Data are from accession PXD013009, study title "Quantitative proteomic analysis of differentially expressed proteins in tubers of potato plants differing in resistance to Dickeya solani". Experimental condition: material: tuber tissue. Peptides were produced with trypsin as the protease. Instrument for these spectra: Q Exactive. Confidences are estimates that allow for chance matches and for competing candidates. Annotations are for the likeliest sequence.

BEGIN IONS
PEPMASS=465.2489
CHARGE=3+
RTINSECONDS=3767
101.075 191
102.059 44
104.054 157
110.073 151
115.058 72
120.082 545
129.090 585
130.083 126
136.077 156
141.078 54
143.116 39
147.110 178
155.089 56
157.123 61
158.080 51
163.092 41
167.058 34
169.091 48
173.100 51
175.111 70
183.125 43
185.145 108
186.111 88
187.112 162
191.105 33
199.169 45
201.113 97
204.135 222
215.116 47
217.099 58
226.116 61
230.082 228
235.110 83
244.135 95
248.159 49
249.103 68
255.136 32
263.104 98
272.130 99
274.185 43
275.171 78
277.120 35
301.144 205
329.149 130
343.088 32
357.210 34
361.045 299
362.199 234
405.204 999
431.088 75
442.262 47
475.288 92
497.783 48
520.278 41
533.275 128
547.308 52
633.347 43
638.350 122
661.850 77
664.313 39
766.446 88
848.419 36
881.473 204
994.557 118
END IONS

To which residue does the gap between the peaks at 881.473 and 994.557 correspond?
The distance between the peaks is 113.084, which fits the residue mass of leucine or isoleucine (L/I), 113.084.

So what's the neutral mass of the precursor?
1392.725 Da, obtained as 3 × (m/z − 1.00728).

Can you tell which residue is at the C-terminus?
Lysine, i.e. K.

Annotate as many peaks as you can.
imm. Y = 136.077; y(1) = 147.110; y(2) = 204.135; y(3) = 275.171; y(4) = 362.199; y(5) = 475.288; y(9)^2 = 497.783; IDKY internal = 520.278; y(12)^2 = 633.347; y(6) = 638.350; y(13)^2 = 661.850; y(7) = 766.446; y(8) = 881.473; y(9) = 994.557

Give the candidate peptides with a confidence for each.
AGGDVIDKYISAGK
P(correct): 0.99
Could also be: none in contention

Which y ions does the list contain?
y1, y2, y3, y4, y5, y6, y7, y8, y9, y12 and y13.

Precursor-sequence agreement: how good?
Since the calculated m/z is 465.2489, the error works out to 0.0 ppm.

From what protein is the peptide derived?
PA domain-containing protein (KY290_012029, A0ABQ7W2B9), residues 163 to 176 (other genes whose proteins hold it: 1).

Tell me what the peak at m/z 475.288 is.
m/z 475.288 represents y(5), namely the last 5 residues (ISAGK), charge 1+.